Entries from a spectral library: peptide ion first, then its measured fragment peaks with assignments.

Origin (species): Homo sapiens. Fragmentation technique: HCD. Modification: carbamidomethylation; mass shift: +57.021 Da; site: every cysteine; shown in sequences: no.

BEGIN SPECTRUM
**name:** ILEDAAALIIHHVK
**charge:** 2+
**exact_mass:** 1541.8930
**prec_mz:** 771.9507
│ mz │ I % │ label │
│ 110.072 │ 18 │ Imm-H │
│ 120.081 │ 13 │  │
│ 129.103 │ 17 │ y1-18 │
│ 136.076 │ 13 │  │
│ 147.113 │ 15 │ y1 │
│ 185.165 │ 19 │  │
│ 199.180 │ 100 │ a2 │
│ 200.139 │ 14 │  │
│ 227.175 │ 65 │ b2 │
│ 243.133 │ 12 │ internal LE │
│ 246.181 │ 15 │ y2 │
│ 258.108 │ 14 │ internal DAA │
│ 316.114 │ 8 │ internal EDA │
│ 327.202 │ 7 │ internal AAAL │
│ 358.162 │ 13 │ internal LED │
│ 383.238 │ 38 │ y3 │
│ 387.150 │ 14 │ internal EDAA │
│ 429.199 │ 24 │ internal LEDA │
│ 471.246 │ 15 │ b4 │
│ 500.235 │ 19 │  │
│ 520.301 │ 46 │ y4 │
│ 542.286 │ 12 │ b5 │
│ 571.274 │ 16 │  │
│ 613.317 │ 8 │ b6 │
│ 633.383 │ 46 │ y5 │
│ 658.869 │ 13 │ y12^2 │
│ 684.358 │ 25 │ b7 │
│ 715.411 │ 17 │ y13^2 │
│ 746.467 │ 49 │ y6 │
│ 797.442 │ 15 │ b8 │
│ 859.552 │ 48 │ y7 │
│ 930.587 │ 67 │ y8 │
│ 981.484 │ 12 │  │
│ 1001.623 │ 52 │ y9 │
│ 1043.071 │ 14 │  │
│ 1072.673 │ 26 │ y10 │
│ 1170.637 │ 12 │  │
│ 1187.695 │ 40 │ y11 │
│ 1298.718 │ 7 │ y12-18 │
│ 1316.726 │ 64 │ y12 │
END SPECTRUM
Confidence in the match: near certain, 99%

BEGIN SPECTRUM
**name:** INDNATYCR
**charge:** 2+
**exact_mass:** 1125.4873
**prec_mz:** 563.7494
│ mz │ I % │ label │
│ 84.081 │ 13 │  │
│ 86.097 │ 100 │ Imm-L/I │
│ 87.056 │ 3 │ Imm-N │
│ 102.055 │ 9 │  │
│ 110.072 │ 6 │  │
│ 115.087 │ 27 │  │
│ 129.102 │ 38 │  │
│ 130.086 │ 5 │  │
│ 143.081 │ 14 │  │
│ 147.113 │ 12 │  │
│ 157.134 │ 5 │  │
│ 173.129 │ 9 │  │
│ 175.119 │ 8 │ y1 │
│ 181.097 │ 15 │  │
│ 183.113 │ 5 │  │
│ 200.139 │ 3 │ a2 │
│ 201.123 │ 3 │  │
│ 211.108 │ 7 │ b2-17 │
│ 228.134 │ 8 │ b2 │
│ 230.076 │ 3 │ internal ND │
│ 240.134 │ 9 │  │
│ 275.207 │ 8 │  │
│ 335.150 │ 3 │ y2 │
│ 343.162 │ 3 │ b3 │
│ 498.213 │ 14 │ y3 │
│ 533.296 │ 3 │  │
│ 599.257 │ 19 │ y4 │
│ 599.819 │ 7 │  │
│ 662.334 │ 6 │  │
│ 664.341 │ 8 │  │
│ 670.292 │ 13 │ y5 │
│ 720.879 │ 8 │  │
│ 721.381 │ 9 │  │
│ 784.346 │ 13 │ y6 │
│ 785.338 │ 5 │  │
│ 890.443 │ 3 │  │
│ 899.372 │ 22 │ y7 │
│ 1013.411 │ 20 │ y8 │
│ 1024.372 │ 5 │  │
│ 1070.527 │ 7 │  │
END SPECTRUM
Confidence in the match: near certain, 99%

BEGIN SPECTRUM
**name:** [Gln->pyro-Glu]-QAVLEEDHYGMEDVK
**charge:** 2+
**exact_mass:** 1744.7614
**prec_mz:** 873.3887
│ mz │ I % │ label │
│ 129.103 │ 31 │ y1-18 │
│ 130.087 │ 26 │ y1-17 │
│ 147.113 │ 71 │ y1 │
│ 169.134 │ 11 │  │
│ 197.129 │ 11 │  │
│ 200.066 │ 10 │  │
│ 217.081 │ 10 │  │
│ 243.133 │ 31 │ internal LE │
│ 246.181 │ 100 │ y2 │
│ 282.145 │ 21 │ b3 │
│ 299.135 │ 19 │  │
│ 325.186 │ 31 │  │
│ 367.235 │ 18 │ a4 │
│ 395.230 │ 26 │ b4 │
│ 601.273 │ 31 │  │
│ 678.306 │ 38 │ y6 │
│ 732.812 │ 34 │ y12^2 │
│ 771.457 │ 11 │  │
│ 841.376 │ 30 │ y7 │
│ 842.392 │ 10 │  │
│ 844.417 │ 44 │  │
│ 877.402 │ 18 │ a8 │
│ 905.402 │ 33 │ b8 │
│ 906.394 │ 19 │  │
│ 978.442 │ 29 │ y8 │
│ 1049.491 │ 10 │  │
│ 1068.467 │ 18 │ b9 │
│ 1087.510 │ 26 │  │
│ 1093.458 │ 34 │ y9 │
│ 1201.542 │ 27 │  │
│ 1222.509 │ 37 │ y10 │
│ 1223.498 │ 17 │  │
│ 1256.529 │ 18 │ b11 │
│ 1351.557 │ 30 │ y11 │
│ 1352.541 │ 19 │  │
│ 1385.574 │ 11 │ b12 │
│ 1430.668 │ 30 │  │
│ 1500.595 │ 91 │ b13 │
│ 1599.669 │ 22 │ b14 │
│ 1634.775 │ 19 │  │
END SPECTRUM
Confidence in the match: near certain, 99%

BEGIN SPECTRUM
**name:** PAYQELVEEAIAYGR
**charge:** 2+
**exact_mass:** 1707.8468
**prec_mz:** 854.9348
│ mz │ I % │ label │
│ 101.071 │ 10 │ Imm-Q │
│ 102.055 │ 9 │ Imm-E │
│ 110.072 │ 16 │  │
│ 120.081 │ 22 │  │
│ 129.102 │ 14 │  │
│ 136.076 │ 57 │ Imm-Y │
│ 141.102 │ 52 │ a2 │
│ 158.092 │ 8 │ y1-17 │
│ 166.698 │ 7 │  │
│ 167.093 │ 24 │  │
│ 169.097 │ 100 │ b2 │
│ 175.119 │ 27 │ y1 │
│ 181.098 │ 14 │  │
│ 232.141 │ 10 │ y2 │
│ 258.108 │ 25 │ internal QE │
│ 292.129 │ 29 │ internal YQ │
│ 332.161 │ 40 │ b3 │
│ 349.188 │ 18 │  │
│ 371.192 │ 11 │ internal QEL │
│ 395.204 │ 14 │ y3 │
│ 421.171 │ 13 │ internal YQE │
│ 460.220 │ 18 │ b4 │
│ 466.241 │ 23 │ y4 │
│ 579.325 │ 12 │ y5 │
│ 589.263 │ 26 │ b5 │
│ 650.364 │ 27 │ y6 │
│ 674.351 │ 10 │ a6 │
│ 702.350 │ 16 │ b6 │
│ 779.406 │ 32 │ y7 │
│ 890.438 │ 8 │ y8-18 │
│ 908.449 │ 61 │ y8 │
│ 908.995 │ 14 │  │
│ 1007.516 │ 76 │ y9 │
│ 1120.602 │ 64 │ y10 │
│ 1249.644 │ 53 │ y11 │
│ 1360.685 │ 12 │ y12-17 │
│ 1377.701 │ 26 │ y12 │
│ 1540.763 │ 12 │ y13 │
│ 1541.766 │ 14 │ y13 iso1 │
│ 1611.793 │ 11 │ y14 │
END SPECTRUM
Confidence in the match: near certain, 99%

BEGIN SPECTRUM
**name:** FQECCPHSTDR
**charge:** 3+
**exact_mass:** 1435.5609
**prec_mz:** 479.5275
│ mz │ I % │ label │
│ 101.071 │ 2 │ Imm-Q │
│ 103.054 │ 3 │  │
│ 110.072 │ 4 │ Imm-H │
│ 120.081 │ 100 │ Imm-F │
│ 129.067 │ 1 │  │
│ 131.049 │ 1 │  │
│ 133.043 │ 12 │ Imm-C(cam) │
│ 136.076 │ 3 │  │
│ 147.077 │ 2 │  │
│ 149.024 │ 3 │  │
│ 165.102 │ 21 │  │
│ 175.119 │ 13 │ y1 │
│ 178.065 │ 4 │  │
│ 207.125 │ 3 │  │
│ 240.098 │ 1 │  │
│ 242.082 │ 3 │  │
│ 259.108 │ 4 │ b2-17 │
│ 276.134 │ 6 │ b2 │
│ 290.080 │ 3 │ internal EC │
│ 308.146 │ 7 │ y5^2 │
│ 321.068 │ 2 │ internal CC │
│ 341.091 │ 3 │  │
│ 356.672 │ 8 │ y6^2 │
│ 359.101 │ 1 │  │
│ 391.193 │ 4 │ y3 │
│ 401.112 │ 4 │  │
│ 424.501 │ 3 │  │
│ 424.833 │ 5 │  │
│ 436.688 │ 6 │ y7^2 │
│ 516.706 │ 6 │ y8^2 │
│ 572.220 │ 11 │ y9-18^2 │
│ 581.225 │ 4 │ y9^2 │
│ 615.284 │ 5 │ y5 │
│ 627.734 │ 1 │  │
│ 636.250 │ 5 │ y10-18^2 │
│ 636.743 │ 19 │ y10-17^2 │
│ 694.324 │ 1 │ y6-18 │
│ 712.336 │ 28 │ y6 │
│ 872.370 │ 7 │ y7 │
│ 873.362 │ 3 │  │
END SPECTRUM
Confidence in the match: near certain, 99%

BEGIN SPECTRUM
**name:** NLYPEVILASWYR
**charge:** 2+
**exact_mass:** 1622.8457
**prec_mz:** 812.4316
│ mz │ I % │ label │
│ 120.081 │ 3 │  │
│ 136.076 │ 27 │ Imm-Y │
│ 175.119 │ 3 │ y1 │
│ 199.108 │ 3 │ internal PE-28 │
│ 200.139 │ 36 │ a2 │
│ 227.103 │ 9 │ internal PE │
│ 228.134 │ 24 │ b2 │
│ 326.171 │ 10 │ internal PEV │
│ 332.160 │ 7 │  │
│ 373.187 │ 3 │ b3-18 │
│ 374.170 │ 3 │ b3-17 │
│ 391.197 │ 34 │ b3 │
│ 396.187 │ 3 │  │
│ 439.256 │ 3 │ internal PEVI │
│ 485.235 │ 3 │  │
│ 556.272 │ 2 │  │
│ 606.280 │ 2 │  │
│ 611.297 │ 6 │ y4 │
│ 682.334 │ 12 │ y5 │
│ 683.327 │ 2 │  │
│ 698.866 │ 3 │ y11^2 │
│ 795.412 │ 14 │ y6 │
│ 866.439 │ 8 │  │
│ 908.497 │ 15 │ y7 │
│ 937.481 │ 3 │  │
│ 938.472 │ 2 │  │
│ 1006.549 │ 3 │  │
│ 1007.563 │ 14 │ y8 │
│ 1049.517 │ 2 │  │
│ 1050.550 │ 3 │  │
│ 1062.046 │ 3 │  │
│ 1074.583 │ 5 │  │
│ 1121.582 │ 2 │  │
│ 1136.597 │ 3 │ y9 │
│ 1137.591 │ 3 │ y9 iso1 │
│ 1193.625 │ 2 │  │
│ 1231.404 │ 2 │  │
│ 1233.663 │ 100 │ y10 │
│ 1263.666 │ 2 │  │
│ 1396.727 │ 10 │ y11 │
END SPECTRUM
Confidence in the match: near certain, 99%